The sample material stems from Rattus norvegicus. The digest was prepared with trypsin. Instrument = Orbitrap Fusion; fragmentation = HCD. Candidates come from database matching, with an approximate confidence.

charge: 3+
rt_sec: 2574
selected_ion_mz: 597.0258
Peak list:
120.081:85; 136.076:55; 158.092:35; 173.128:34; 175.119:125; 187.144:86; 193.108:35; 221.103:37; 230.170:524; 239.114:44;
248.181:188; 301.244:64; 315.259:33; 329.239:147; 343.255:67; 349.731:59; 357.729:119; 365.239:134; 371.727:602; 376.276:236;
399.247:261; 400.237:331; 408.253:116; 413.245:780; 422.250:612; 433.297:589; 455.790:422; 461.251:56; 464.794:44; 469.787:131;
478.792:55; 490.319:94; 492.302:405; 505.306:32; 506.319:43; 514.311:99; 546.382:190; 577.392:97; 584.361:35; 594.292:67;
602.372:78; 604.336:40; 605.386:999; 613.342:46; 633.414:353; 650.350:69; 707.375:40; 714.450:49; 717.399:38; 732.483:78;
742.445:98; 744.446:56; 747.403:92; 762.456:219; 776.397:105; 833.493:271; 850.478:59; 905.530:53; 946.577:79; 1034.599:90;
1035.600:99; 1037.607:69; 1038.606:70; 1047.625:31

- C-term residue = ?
  K = lysine.

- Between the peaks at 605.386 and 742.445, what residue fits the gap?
  Difference 137.059, in line with histidine (H) (residue mass 137.059).

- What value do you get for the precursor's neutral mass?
  Multiplying (m/z − 1.00728) by 3 gives a neutral mass of 1788.056 Da.

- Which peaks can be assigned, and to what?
  376.28	y1 +K[+229.1629]
433.30	y2 +G
546.38	y3 +I
633.41	y4 +S
762.46	y5 +E
833.49	y6 +A
946.58	y7 +L
1047.63	y8 +T
329.24	b1 +[+229.1629]-V
492.30	b2 +Y
605.39	b3 +L
742.45	b4 +H
371.73	b4++
422.25	b5++ +T
478.79	b6++ +L
514.31	b7++ +A
744.45	y5-H2O
413.25	b5-H2O++
469.79	b6-H2O++
505.31	b7-H2O++
613.34	b9-H2O++
301.24	a1
577.39	a3
714.45	a4
221.10	int(HT-H2O)
239.11	int(HT)
136.08	imm(Y)
230.17	whole tag

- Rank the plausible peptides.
  [+229.1629]-VYLHTLAESIGK[+229.1629]
Chance of being right: 0.99
Next best: none